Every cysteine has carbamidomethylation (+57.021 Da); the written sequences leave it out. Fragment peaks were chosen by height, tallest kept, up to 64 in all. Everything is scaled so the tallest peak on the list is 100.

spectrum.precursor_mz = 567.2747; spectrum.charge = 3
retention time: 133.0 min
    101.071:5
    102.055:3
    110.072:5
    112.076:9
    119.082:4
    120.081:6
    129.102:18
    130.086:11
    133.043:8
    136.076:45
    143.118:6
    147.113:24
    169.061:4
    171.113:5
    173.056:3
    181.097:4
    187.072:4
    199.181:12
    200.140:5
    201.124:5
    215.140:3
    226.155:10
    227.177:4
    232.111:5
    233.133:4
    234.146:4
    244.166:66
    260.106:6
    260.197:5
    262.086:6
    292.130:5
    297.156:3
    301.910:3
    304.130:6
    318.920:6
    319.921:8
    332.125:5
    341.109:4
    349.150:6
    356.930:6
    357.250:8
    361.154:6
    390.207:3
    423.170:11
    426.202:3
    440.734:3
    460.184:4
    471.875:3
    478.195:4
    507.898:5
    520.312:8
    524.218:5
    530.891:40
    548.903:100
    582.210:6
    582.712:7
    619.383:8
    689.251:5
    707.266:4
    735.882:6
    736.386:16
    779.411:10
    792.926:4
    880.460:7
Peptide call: EGYQGDGLTCVYIPK 99%
Chemical formula: C75H114N18O25S | Backbone bonds with an ion: 10 of 14 | Source protein: Nephronectin (NPNT, Q6UXI9) | Taxon: Homo sapiens | Observed mass: 1698.802 Da
Matched peaks:
    101.071:5 (imm Q)
    102.055:3 (a1+)
    110.072:5 (unassigned)
    112.076:9 (unassigned)
    119.082:4 (unassigned)
    120.081:6 (unassigned)
    129.102:18 (y1-H2O+)
    130.086:11 (y1-NH3+)
    133.043:8 (imm C(cam))
    136.076:45 (imm Y)
    143.118:6 (unassigned)
    147.113:24 (y1+)
    169.061:4 (b2-H2O+)
    171.113:5 (unassigned)
    173.056:3 (unassigned)
    181.097:4 (unassigned)
    187.072:4 (b2+)
    199.181:12 (unassigned)
    200.140:5 (unassigned)
    201.124:5 (unassigned)
    215.140:3 (unassigned)
    226.155:10 (y2-H2O+)
    227.177:4 (unassigned)
    232.111:5 (unassigned)
    233.133:4 (unassigned)
    234.146:4 (unassigned)
    244.166:66 (y2+)
    260.106:6 (unassigned)
    260.197:5 (unassigned)
    262.086:6 (unassigned)
    292.130:5 (unassigned)
    297.156:3 (unassigned)
    301.910:3 (unassigned)
    304.130:6 (unassigned)
    318.920:6 (unassigned)
    319.921:8 (unassigned)
    332.125:5 (b3-H2O+)
    341.109:4 (unassigned)
    349.150:6 (int GYQ)
    356.930:6 (unassigned)
    357.250:8 (y3+)
    361.154:6 (int TCV)
    390.207:3 (y6++)
    423.170:11 (int CVY)
    426.202:3 (unassigned)
    440.734:3 (y7++)
    460.184:4 (b4-H2O+)
    471.875:3 (unassigned)
    478.195:4 (b4+)
    507.898:5 (unassigned)
    520.312:8 (y4+)
    524.218:5 (int TCVY)
    530.891:40 (unassigned)
    548.903:100 (unassigned)
    582.210:6 (unassigned)
    582.712:7 (unassigned)
    619.383:8 (y5+)
    689.251:5 (b7-H2O+)
    707.266:4 (b7+)
    735.882:6 (unassigned)
    736.386:16 (unassigned)
    779.411:10 (y6+)
    792.926:4 (unassigned)
    880.460:7 (y7+)

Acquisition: The sample originates from Homo sapiens. Sample conditions: material: colorectal tissue, microdissected cells (FFPE); clinical group: adenoma. Enzyme used for proteolysis: trypsin. MS2 fragmentation method: HCD.